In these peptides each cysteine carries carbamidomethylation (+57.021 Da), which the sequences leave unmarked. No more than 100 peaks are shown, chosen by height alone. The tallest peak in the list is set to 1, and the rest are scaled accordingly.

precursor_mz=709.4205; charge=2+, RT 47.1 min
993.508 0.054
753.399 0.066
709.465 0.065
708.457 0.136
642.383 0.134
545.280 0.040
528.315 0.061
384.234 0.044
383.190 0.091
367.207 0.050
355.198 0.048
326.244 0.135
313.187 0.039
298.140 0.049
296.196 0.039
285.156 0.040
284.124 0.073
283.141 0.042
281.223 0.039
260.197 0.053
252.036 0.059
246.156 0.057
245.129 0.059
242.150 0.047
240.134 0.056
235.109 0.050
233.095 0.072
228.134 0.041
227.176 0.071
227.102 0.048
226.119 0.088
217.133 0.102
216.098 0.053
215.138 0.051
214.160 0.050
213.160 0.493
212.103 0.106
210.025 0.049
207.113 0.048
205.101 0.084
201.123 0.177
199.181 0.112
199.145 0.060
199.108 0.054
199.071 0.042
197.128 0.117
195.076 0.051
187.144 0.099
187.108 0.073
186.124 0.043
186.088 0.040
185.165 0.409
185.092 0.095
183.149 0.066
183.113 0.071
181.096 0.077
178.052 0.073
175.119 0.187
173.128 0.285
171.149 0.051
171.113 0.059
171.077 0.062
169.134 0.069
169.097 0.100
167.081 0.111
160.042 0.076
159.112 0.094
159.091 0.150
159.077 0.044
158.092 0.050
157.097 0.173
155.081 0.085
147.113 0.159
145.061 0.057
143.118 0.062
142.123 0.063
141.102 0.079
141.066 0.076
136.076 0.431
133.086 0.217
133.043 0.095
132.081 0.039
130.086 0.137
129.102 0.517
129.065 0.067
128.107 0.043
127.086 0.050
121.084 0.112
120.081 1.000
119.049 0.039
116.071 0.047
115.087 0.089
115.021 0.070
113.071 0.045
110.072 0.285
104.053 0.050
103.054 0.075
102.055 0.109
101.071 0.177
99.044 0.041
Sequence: VLLVTSYPGEVIK
Assignment confidence: 99%
Mods: none; Molecular formula: C67H112N14O19; Theoretical neutral mass: 1416.8228 Da; Precursor mass error: +2.6 ppm; Share of listed intensity explained: 25%; Backbone bonds with an ion: 5 of 12; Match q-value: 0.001; Observed mass: 1416.826 Da; Stretches of unproven order: V1-L2, V4-Y7, P8-V11
Annotated peaks: 147.113 -> y1, 260.197 -> y2, 642.383 -> y6, 213.160 -> b2, 326.244 -> b3, 129.102 -> y1-H2O, 130.086 -> y1-NH3, 185.165 -> a2, 102.055 -> Imm-E, 136.076 -> Imm-Y

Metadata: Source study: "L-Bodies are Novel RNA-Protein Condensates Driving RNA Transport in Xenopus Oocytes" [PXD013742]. Taxonomy: Xenopus laevis. Experimental condition: material: oocyte lysate, cross-linked, size-exclusion void-volume fractions; time: stage II oocyte. The proteins were cleaved with trypsin. Instrument | Q Exactive.